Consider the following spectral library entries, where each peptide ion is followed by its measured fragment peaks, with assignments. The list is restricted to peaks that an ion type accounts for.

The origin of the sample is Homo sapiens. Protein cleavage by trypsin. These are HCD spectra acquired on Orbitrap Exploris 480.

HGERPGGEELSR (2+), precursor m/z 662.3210
110.071 100 (H immonium)
112.086 3 (R-NH3 immonium)
175.118 11 (y1)
195.086 5 (b2)
375.234 5 (y3)
475.207 5 (b9^2)
480.229 6 (b4)
500.760 7 (y9^2)
504.274 4 (y4)
531.752 3 (b10^2)
575.264 3 (b11^2)
653.317 11 (precursor-H2O^2)
653.809 35 (precursor-NH3^2)
820.369 4 (b8)
844.412 15 (y8)
949.402 6 (b9)
1062.484 4 (b10)
1149.511 3 (b11)
1169.545 6 (y11-NH3)
Posterior probability: 0.99